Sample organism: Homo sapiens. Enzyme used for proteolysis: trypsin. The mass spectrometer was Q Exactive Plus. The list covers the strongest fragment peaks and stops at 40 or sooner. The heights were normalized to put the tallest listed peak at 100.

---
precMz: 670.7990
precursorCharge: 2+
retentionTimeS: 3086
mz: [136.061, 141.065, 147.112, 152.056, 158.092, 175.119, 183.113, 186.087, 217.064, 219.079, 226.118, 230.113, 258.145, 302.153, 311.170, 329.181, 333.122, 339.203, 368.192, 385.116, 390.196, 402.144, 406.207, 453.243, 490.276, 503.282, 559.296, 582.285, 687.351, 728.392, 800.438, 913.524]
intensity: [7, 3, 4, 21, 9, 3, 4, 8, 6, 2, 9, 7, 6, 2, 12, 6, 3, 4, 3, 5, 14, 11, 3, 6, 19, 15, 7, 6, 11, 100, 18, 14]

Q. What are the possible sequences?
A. NAM[Oxidation]S[Phospho]LPQLNEK
Confidence in the match: 99%

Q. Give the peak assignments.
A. y1 = 147.112 | a2 = 158.092 | b2 = 186.087 | internal-AM[Oxidation] = 219.079 | internal-PQ = 226.118 | y2-18 = 258.145 | b3 = 333.122 | internal-LPQ = 339.203 | y3 = 390.196 | b4-98 = 402.144 | internal-PQLN = 453.243 | y4 = 503.282 | internal-PQLNE = 582.285 | y6 = 728.392